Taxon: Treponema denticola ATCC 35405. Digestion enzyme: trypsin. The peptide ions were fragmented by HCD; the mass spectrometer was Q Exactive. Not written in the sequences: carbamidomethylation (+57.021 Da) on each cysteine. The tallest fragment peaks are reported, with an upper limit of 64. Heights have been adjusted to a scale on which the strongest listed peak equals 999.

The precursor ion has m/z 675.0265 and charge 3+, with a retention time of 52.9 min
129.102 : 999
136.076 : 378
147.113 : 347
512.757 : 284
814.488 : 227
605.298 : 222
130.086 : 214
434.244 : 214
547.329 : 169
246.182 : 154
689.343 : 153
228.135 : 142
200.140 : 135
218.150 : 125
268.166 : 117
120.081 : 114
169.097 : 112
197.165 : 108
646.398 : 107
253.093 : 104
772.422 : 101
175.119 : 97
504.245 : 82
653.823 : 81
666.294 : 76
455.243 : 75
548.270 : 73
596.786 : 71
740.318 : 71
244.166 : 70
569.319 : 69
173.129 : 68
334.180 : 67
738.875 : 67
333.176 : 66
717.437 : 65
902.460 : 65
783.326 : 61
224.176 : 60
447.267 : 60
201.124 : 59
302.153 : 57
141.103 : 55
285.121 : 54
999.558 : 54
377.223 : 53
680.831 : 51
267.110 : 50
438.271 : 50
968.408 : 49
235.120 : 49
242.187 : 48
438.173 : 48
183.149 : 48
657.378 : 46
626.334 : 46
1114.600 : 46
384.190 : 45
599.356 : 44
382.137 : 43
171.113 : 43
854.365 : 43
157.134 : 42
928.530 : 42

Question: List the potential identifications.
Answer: KLNSTVEHDANPAVLGMVK - 99%

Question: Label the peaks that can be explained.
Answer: 147.113 y1, 246.182 y2, 377.223 y3, 434.244 y4, 547.329 y5, 646.398 y6, 717.437 y7, 814.488 y8, 928.530 y9, 1114.600 y11, 626.334 y12²⁺, 242.187 b2, 772.422 b7, 455.243 b8²⁺, 512.757 b9²⁺, 605.298 b11²⁺, 653.823 b12²⁺, 689.343 b13²⁺, 738.875 b14²⁺, 129.102 y1-H2O, 130.086 y1-NH3, 224.176 b2-H2O, 504.245 b9-NH3²⁺, 596.786 b11-NH3²⁺, 680.831 b13-NH3²⁺, 141.103 int(PA-CO), 169.097 int(PA), 171.113 int(AV), 173.129 int(TV-CO), 200.140 int(LN-CO), 201.124 int(TV), 228.135 int(LN), 253.093 int(HD), 267.110 int(EH), 268.166 int(PAV), 302.153 int(LGM), 382.137 int(EHD), 438.173 int(HDAN), 438.271 int(PAVLG)

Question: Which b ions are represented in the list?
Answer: b2, b7, b8, b9, b11, b12, b13 and b14.

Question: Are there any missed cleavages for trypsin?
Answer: The peptide has 1, after K1.

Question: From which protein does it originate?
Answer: Large ribosomal subunit protein uL30 (rpmD, Q73PL4), residues 31 to 49.

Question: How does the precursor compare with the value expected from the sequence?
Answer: Error +0.4 ppm vs. calculated m/z 675.0262.